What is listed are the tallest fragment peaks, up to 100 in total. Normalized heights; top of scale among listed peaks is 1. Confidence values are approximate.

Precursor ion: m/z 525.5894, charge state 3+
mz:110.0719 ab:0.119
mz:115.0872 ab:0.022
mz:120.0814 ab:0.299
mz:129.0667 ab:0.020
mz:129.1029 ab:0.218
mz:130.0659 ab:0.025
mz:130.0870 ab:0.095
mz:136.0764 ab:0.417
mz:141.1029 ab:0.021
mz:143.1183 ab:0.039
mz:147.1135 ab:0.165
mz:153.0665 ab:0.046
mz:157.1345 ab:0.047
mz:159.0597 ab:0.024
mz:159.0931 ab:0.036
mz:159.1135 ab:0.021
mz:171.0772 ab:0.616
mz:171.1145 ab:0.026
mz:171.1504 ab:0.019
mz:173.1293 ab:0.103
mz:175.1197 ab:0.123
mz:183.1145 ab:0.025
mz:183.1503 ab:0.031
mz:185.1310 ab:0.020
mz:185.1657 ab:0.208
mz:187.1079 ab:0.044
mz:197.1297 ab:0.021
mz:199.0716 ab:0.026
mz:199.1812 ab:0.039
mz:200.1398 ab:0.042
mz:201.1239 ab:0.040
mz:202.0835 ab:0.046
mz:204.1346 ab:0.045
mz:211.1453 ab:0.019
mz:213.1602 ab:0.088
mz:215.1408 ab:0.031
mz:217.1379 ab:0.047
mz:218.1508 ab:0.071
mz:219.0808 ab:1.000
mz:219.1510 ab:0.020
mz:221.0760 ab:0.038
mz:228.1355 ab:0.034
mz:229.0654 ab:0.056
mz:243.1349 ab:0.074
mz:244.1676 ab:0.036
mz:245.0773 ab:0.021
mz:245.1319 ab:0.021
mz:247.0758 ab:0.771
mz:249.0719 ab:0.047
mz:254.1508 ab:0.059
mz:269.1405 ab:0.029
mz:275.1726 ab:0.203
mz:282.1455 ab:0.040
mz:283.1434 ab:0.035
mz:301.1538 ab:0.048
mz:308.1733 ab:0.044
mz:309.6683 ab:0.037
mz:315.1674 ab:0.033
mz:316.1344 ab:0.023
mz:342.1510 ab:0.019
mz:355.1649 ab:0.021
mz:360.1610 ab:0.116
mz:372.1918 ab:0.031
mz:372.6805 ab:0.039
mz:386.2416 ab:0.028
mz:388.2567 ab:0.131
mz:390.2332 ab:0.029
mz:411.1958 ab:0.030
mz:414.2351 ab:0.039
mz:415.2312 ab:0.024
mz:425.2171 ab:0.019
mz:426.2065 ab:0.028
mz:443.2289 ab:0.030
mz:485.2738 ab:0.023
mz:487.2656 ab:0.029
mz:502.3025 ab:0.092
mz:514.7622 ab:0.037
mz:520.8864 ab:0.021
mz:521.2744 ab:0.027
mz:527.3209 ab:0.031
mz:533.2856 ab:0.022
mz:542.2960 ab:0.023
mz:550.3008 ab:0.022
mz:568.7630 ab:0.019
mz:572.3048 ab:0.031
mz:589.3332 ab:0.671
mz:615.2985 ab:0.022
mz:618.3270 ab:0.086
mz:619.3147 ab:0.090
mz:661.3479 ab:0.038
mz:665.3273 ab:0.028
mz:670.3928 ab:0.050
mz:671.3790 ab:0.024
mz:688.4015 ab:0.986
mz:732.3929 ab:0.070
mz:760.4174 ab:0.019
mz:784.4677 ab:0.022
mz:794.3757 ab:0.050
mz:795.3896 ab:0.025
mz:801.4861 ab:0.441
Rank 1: GLHLEDEYPMSVGK [fairly high, 90%]
Modified residues: none
Calculated mass: 1573.7446 Da
Precursor error: +1.1 ppm
Intensity explained: 16%
Backbone bonds with an ion: 10 of 13
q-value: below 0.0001
Order not shown by the fragments: G1-L2, L4-E5, S11-V12
Peak annotations: immonium H = 110.0719, y1-18 = 129.1029, y1-17 = 130.0870, immonium Y = 136.0764, a2 = 143.1183, y1 = 147.1135, b2 = 171.1145, y2-17 = 187.1079, y2 = 204.1346, y6-17^2+ = 301.1538, b3 = 308.1733, y6^2+ = 309.6683, y4 = 390.2332, y5 = 521.2744, b5 = 550.3008, y6 = 618.3270, b6 = 665.3273, b7 = 794.3757

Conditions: Cleavage enzyme: trypsin. Fragmentation by HCD.